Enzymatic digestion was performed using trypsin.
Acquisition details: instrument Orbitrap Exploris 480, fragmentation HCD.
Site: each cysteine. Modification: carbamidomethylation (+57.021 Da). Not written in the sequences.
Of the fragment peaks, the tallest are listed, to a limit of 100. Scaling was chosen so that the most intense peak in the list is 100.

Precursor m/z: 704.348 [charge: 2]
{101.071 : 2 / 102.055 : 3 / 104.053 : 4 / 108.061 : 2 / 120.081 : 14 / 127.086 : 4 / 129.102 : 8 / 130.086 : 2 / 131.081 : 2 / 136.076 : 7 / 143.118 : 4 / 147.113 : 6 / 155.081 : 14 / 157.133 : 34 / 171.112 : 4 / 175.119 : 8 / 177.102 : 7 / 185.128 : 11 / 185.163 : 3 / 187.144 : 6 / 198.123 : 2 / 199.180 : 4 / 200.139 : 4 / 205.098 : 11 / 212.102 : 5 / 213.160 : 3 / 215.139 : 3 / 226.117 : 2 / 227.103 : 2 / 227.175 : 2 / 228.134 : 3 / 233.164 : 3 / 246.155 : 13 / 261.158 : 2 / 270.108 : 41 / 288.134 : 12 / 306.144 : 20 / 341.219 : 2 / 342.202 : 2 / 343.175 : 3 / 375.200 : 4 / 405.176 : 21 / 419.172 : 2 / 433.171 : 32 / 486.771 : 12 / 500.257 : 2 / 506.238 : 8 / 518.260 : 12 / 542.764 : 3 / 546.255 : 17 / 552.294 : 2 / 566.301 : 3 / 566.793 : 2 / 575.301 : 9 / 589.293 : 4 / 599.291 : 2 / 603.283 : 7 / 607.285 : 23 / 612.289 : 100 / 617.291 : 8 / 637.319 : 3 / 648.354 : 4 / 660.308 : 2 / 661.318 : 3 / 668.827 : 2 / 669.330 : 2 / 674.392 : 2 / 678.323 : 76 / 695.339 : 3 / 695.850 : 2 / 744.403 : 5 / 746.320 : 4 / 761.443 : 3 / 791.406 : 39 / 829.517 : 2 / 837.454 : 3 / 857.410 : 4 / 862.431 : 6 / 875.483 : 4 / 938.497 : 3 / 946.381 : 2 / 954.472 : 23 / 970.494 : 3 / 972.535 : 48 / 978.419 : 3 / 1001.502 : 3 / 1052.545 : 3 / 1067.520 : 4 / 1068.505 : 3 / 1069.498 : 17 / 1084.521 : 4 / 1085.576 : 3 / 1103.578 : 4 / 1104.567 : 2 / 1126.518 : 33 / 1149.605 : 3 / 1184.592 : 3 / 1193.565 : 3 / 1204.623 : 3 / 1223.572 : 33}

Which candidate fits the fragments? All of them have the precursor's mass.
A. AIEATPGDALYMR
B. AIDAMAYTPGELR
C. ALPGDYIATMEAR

Select C (ALPGDYIATMEAR). Matches (b and y ions) = 5 for A, 5 for B and 15 for C.

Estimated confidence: 99%
What each peak is:
102.055  imm. E
104.053  imm. M
127.086  int. PG-28
136.076  imm. Y
155.081  int. PG
157.133  a2
175.119  y1
185.128  b2
246.155  y2
270.108  int. PGD
375.200  y3
433.171  int. PGDY
506.238  y4
546.255  int. PGDYI
589.293  a6
603.283  y11-18(2+)
607.285  y5
612.289  y11(2+)
617.291  b6
660.308  y6-18
668.827  y12(2+)
669.330  y12(2+)+i
678.323  y6
695.339  prec-18(2+)
791.406  y7
954.472  y8
1069.498  y9
1126.518  y10
1223.572  y11